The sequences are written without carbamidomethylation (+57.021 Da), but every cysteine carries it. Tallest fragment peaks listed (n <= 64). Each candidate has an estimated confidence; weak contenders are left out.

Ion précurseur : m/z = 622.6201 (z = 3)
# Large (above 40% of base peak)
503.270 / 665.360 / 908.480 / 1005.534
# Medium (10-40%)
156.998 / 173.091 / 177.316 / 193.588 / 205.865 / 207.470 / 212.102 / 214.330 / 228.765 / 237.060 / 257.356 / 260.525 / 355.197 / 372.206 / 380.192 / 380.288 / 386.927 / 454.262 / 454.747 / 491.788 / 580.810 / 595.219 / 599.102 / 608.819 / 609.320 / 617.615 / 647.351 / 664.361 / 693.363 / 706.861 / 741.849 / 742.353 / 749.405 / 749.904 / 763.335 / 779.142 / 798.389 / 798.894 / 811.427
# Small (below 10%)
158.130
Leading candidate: TALS(ph)VGT(ph)APPFSTNSKK
ID confidence: high
Other contenders: none close
Formula: C75H126N20O31P2 | Calculated monoisotopic mass: 1864.8373 Da | Error: +0.6 ppm
Interpreted peaks: 173.091 [b2], 355.197 [b4-H3PO4], 454.262 [b5-H3PO4], 454.747 [y8^2], 503.270 [y9^2], 608.819 [y12-H3PO4^2], 609.320 [y12-H3PO4^2+i], 664.361 [y6], 741.849 [y14-H3PO4^2], 742.353 [y14-H3PO4^2+i], 763.335 [b8-H3PO4], 798.389 [y15-H3PO4^2], 798.894 [y15-H3PO4^2+i], 811.427 [y7], 908.480 [y8], 1005.534 [y9]

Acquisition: Species in the dataset: Saccharomyces cerevisiae and Homo sapiens. The sample: extract: phosphopeptides (Fe(III)-IMAC enrichment). Acquisition was done on Orbitrap Fusion Lumos.